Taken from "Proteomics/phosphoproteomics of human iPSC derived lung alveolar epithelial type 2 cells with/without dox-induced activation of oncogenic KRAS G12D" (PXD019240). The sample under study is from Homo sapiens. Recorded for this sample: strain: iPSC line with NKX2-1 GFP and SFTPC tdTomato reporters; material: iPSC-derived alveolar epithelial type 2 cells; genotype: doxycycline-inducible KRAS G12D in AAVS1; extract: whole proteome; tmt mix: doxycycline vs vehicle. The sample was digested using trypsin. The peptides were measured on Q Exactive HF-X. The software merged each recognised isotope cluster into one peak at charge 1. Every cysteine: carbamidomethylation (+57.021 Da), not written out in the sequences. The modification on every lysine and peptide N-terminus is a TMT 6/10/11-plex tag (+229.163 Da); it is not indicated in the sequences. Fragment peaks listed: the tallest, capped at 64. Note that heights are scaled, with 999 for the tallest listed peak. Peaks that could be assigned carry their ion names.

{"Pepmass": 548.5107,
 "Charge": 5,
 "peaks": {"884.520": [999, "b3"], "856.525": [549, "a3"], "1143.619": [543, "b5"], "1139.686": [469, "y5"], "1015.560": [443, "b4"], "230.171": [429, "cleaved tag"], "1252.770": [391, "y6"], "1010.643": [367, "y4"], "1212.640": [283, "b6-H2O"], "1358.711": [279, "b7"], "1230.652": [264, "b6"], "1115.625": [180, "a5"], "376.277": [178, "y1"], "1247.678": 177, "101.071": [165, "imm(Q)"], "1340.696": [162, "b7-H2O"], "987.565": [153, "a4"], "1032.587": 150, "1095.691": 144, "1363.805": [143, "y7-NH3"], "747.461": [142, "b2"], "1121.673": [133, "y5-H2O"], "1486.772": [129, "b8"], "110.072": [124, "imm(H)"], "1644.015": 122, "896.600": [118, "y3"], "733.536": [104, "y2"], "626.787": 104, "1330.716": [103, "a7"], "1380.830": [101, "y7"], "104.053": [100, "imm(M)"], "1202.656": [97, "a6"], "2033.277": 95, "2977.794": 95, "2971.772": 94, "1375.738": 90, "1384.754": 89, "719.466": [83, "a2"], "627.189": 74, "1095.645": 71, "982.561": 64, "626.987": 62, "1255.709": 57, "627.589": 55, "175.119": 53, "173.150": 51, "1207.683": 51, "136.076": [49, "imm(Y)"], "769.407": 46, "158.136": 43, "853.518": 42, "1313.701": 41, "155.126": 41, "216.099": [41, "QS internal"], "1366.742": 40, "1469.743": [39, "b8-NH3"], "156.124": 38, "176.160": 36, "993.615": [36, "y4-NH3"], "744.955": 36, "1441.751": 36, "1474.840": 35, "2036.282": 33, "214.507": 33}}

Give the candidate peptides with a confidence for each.
CKHMQSQQLENYKK
Confidence: 0.99
Competing matches: none

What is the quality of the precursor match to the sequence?
Calc. m/z 548.5109, error -0.3 ppm.

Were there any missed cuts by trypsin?
Yes, 2: after K2 and K13.